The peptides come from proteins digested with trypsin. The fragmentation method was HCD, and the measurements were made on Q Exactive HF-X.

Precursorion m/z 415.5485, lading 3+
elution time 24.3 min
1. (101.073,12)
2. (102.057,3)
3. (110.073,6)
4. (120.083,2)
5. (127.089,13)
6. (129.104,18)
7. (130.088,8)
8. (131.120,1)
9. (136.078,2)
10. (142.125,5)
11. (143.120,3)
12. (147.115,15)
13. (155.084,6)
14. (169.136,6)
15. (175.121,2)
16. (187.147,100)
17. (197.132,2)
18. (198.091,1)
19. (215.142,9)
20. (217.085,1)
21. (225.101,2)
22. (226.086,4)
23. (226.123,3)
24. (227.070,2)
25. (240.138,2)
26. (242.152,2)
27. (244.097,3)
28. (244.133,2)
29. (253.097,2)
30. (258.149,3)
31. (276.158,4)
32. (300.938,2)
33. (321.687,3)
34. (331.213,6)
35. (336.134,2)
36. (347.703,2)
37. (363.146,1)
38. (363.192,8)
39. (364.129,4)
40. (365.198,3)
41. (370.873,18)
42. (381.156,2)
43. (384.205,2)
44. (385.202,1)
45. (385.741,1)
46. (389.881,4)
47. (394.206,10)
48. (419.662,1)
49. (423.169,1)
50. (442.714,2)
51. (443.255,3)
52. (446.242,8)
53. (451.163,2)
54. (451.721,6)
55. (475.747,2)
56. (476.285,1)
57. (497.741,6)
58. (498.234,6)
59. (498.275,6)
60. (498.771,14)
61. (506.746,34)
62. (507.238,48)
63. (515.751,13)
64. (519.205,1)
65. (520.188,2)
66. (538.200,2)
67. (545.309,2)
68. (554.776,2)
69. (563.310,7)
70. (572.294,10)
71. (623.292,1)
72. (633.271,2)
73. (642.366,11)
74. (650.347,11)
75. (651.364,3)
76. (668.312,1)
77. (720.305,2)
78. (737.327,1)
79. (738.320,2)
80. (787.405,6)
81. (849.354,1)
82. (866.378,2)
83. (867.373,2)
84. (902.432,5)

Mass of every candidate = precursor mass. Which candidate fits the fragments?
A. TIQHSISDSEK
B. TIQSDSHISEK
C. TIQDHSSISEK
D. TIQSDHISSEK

C - TIQDHSSISEK. How many b and y ions match? 9 for A, 8 for B, 12 for C and 9 for D.

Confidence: 99%
Fragment matches:
  101.073 imm Q
  102.057 imm E
  110.073 imm H
  129.104 y1-H2O
  130.088 y1-NH3
  147.115 y1
  187.147 a2
  197.132 b2-H2O
  215.142 b2
  217.085 int SE
  225.101 int HS
  242.152 int IQ
  244.097 int QD
  253.097 int DH
  258.149 y2-H2O
  276.158 y2
  363.192 y3
  381.156 int QDH
  385.202 y7-H2O++
  394.206 y7++
  442.714 y8-H2O++
  451.721 y8++
  506.746 y9-H2O++
  507.238 y9-NH3++
  515.751 y9++
  563.310 y5
  572.294 y10++
  650.347 y6
  787.405 y7
  902.432 y8